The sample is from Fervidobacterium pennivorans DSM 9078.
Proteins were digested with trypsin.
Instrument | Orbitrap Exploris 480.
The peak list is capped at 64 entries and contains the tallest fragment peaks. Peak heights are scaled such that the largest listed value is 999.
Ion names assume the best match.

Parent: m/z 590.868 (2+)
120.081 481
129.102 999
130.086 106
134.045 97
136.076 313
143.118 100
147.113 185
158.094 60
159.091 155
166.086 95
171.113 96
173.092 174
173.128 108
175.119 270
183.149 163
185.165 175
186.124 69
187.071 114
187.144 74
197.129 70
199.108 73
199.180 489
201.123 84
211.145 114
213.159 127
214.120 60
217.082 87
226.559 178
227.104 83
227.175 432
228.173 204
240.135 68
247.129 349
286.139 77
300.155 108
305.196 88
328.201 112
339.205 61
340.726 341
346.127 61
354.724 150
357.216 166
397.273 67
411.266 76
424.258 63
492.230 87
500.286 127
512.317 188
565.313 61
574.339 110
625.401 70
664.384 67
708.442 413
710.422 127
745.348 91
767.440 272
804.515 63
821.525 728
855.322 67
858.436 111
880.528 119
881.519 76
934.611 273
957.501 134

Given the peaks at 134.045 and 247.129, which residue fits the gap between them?
A difference of 113.084 is observed; it matches leucine or isoleucine (L/I), residue mass 113.084.

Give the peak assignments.
134.05 → y1
143.12 → a2
171.11 → b2
247.13 → y2
354.72 → b7++
411.27 → b8++
424.26 → internal-NPVI
512.32 → b5
708.44 → b7
821.53 → b8
934.61 → b9

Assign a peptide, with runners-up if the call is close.
LGVKNPVILLD [confident]

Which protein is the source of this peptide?
Lon protease (lon, H9UA14), residues 438 to 448.

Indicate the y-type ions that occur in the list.
y1 and y2.

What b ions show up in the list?
b2, b5, b7, b8 and b9.

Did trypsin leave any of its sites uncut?
1, on the C-terminal side of K4.